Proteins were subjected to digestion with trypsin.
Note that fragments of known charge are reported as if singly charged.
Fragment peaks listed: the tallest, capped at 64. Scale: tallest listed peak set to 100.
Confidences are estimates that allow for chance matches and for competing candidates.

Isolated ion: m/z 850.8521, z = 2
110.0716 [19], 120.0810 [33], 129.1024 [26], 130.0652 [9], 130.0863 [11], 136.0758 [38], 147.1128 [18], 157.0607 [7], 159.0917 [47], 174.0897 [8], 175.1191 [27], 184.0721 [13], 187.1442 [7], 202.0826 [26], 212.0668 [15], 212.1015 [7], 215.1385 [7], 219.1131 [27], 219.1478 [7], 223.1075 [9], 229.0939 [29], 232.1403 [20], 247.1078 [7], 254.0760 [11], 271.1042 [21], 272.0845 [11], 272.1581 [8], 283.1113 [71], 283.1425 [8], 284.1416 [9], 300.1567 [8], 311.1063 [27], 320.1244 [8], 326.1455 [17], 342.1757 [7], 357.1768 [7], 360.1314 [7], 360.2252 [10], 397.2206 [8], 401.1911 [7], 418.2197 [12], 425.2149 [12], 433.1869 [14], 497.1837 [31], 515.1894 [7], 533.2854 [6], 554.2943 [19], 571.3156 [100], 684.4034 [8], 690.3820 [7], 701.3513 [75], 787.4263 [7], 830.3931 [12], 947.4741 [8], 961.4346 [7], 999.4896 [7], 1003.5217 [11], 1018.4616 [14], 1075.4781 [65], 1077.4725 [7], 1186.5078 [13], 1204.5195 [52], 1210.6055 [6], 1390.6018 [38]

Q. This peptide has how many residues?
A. 13 residues.

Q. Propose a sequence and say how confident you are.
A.
* M[Oxidation]YWEGGMEPWWGR (0.99)

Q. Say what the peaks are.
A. 701.3513 y5; 283.1113 a2; 1075.4781 y9; 1204.5195 y10; 159.0917 W immonium; 1390.6018 y11; 136.0758 Y immonium; 497.1837 b3; 175.1191 y1; 311.1063 b2; 232.1403 y2; 1018.4616 y8; 433.1869 b3-CH4SO; 1186.5078 y10-H2O; 830.3931 y6; 418.2197 y3; 284.1416 internal PW; 247.1078 b2-CH4SO; 961.4346 y7; 401.1911 y3-NH3

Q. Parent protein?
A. Zinc finger RNA-binding protein isoform X1 (LOC118273929, A0A9R0ENL4, Spodoptera frugiperda), residues 499 to 511; the same sequence is also encoded elsewhere (other genes: 1).